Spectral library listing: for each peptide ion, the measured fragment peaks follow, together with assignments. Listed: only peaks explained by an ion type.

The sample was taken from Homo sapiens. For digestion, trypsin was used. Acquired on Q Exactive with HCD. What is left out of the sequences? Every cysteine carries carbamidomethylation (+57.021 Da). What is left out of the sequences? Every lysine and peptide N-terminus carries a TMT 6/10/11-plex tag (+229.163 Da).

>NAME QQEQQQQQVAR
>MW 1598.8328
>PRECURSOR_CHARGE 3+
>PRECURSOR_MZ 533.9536
m/z: 158.093 | h: 131 | ion: y1-NH3+; m/z: 175.119 | h: 501 | ion: y1+; m/z: 229.129 | h: 130 | ion: y2-NH3+; m/z: 230.170 | h: 291 | ion: whole tag; m/z: 246.156 | h: 415 | ion: y2+; m/z: 257.124 | h: 171 | ion: internal-QQ; m/z: 330.234 | h: 251 | ion: a1+; m/z: 345.225 | h: 285 | ion: y3+; m/z: 358.229 | h: 1000 | ion: b1+; m/z: 456.254 | h: 132 | ion: y4-NH3+;
m/z: 458.293 | h: 170 | ion: a2+; m/z: 469.261 | h: 94 | ion: b2-NH3+; m/z: 473.283 | h: 387 | ion: y4+; m/z: 486.287 | h: 854 | ion: b2+; m/z: 584.315 | h: 178 | ion: y5-NH3+; m/z: 587.335 | h: 343 | ion: a3+; m/z: 601.342 | h: 464 | ion: y5+; m/z: 615.330 | h: 698 | ion: b3+; m/z: 712.375 | h: 181 | ion: y6-NH3+; m/z: 715.393 | h: 139 | ion: a4+;
m/z: 729.400 | h: 370 | ion: y6+; m/z: 743.388 | h: 351 | ion: b4+; m/z: 840.433 | h: 101 | ion: y7-NH3+; m/z: 857.461 | h: 153 | ion: y7+; m/z: 871.446 | h: 114 | ion: b5+
Est. probability: 99%